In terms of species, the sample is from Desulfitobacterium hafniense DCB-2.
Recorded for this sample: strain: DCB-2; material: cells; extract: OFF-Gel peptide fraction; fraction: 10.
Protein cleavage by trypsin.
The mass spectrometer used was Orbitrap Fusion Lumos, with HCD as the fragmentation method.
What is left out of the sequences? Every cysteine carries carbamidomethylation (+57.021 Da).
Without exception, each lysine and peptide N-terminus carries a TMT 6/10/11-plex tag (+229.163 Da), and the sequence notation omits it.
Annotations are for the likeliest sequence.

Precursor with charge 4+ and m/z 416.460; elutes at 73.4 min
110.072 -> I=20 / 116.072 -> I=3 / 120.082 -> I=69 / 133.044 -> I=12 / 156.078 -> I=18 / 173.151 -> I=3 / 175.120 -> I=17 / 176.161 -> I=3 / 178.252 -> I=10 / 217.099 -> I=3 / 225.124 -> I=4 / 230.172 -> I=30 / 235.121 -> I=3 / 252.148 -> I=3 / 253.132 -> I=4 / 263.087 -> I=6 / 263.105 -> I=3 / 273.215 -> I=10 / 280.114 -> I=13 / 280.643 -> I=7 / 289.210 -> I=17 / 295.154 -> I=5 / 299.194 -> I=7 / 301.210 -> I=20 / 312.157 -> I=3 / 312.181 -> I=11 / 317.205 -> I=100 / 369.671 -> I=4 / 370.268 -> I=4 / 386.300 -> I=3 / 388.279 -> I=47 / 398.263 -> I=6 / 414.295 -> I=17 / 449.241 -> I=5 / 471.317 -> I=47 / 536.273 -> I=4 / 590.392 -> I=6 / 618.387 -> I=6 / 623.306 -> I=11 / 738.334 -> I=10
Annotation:
y1 +R 175.120
y2 +H 312.181
y3 +H 449.241
y3²⁺ 225.124
y4 +S 536.273
y5 +S 623.306
y5²⁺ 312.157
y6 +D 738.334
y6²⁺ 369.671
b1 +A 301.210
b2 +L 414.295
b3 +G 471.317
b4 +F 618.387
y2-NH3 295.154
a1 273.215
a2 386.300
a4 590.392
int. FD 263.105
H immonium 110.072
F immonium 120.082
C(cam) immonium 133.044
cleaved tag 230.172
Potential peptides: {"ALGFCFDSSHHR": 0.99}
Modifications: only the fixed ones
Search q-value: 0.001
Protein's organism: Desulfitobacterium hafniense
Residues the ladder does not order: C5-F6